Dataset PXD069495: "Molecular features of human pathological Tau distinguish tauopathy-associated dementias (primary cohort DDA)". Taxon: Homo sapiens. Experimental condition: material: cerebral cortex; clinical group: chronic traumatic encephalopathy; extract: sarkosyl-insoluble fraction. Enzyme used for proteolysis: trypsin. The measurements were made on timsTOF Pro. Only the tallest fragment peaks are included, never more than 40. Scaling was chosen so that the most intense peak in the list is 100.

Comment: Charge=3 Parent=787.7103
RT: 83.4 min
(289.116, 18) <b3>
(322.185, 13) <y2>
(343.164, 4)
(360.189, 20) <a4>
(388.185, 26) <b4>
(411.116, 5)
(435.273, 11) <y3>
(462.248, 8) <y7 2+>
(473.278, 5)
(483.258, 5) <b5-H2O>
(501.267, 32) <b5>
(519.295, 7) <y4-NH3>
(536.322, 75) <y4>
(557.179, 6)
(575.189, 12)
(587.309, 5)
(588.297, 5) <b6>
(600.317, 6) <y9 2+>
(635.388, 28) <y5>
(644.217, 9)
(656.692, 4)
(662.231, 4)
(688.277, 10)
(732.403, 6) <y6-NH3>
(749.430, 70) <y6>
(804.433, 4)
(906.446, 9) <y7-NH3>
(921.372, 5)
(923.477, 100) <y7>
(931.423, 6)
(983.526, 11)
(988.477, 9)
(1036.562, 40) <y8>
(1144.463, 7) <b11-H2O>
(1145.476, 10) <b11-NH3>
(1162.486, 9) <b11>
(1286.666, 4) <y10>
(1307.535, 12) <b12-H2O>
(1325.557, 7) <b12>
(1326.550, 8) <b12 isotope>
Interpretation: SSNVLSEDQDSYLC(+71.04)NVTLFR
Probability correct: 0.99
Molecular formula: C100H157N27O37S
Share of listed intensity explained: 84%
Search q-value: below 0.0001
Source protein: V-type proton ATPase subunit C 1 (ATP6V1C1, P21283)
Location: 212-231
Organism: Homo sapiens
Precursor neutral mass: 2360.109 Da
Residues the ladder does not order: S1-N3, E7-D10, F19-R20